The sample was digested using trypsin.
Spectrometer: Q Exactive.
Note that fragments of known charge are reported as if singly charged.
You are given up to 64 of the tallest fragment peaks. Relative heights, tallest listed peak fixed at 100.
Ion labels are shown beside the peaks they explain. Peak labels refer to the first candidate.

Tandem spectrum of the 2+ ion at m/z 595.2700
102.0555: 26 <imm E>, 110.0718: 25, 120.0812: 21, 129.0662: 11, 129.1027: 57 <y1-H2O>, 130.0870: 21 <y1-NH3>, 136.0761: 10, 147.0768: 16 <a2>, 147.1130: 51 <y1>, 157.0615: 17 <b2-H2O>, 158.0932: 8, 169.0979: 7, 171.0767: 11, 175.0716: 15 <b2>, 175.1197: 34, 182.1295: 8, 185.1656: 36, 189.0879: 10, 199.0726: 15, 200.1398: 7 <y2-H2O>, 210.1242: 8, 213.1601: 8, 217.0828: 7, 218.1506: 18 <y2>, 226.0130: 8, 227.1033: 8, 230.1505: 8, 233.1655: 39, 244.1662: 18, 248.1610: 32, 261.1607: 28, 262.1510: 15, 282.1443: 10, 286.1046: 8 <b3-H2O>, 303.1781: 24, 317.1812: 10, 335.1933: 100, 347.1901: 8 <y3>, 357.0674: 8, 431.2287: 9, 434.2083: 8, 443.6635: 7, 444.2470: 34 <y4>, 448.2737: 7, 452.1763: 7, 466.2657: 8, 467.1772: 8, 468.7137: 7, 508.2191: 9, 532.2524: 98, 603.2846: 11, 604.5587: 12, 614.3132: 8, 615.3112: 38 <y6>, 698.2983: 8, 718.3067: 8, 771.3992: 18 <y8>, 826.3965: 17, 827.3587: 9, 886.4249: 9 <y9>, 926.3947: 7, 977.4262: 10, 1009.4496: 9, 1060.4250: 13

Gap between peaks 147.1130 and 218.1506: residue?
The step is 71.0376; alanine (A) has residue mass 71.0371 and matches it.

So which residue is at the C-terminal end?
K = lysine.

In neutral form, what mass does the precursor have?
It is 1188.525 Da, since (m/z − 1.00728) × 2 gives that value.

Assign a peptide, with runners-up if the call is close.
SSEDGVGNPEAK
Chance of being right: 0.99
Could also be: none

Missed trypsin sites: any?
No missed cleavages.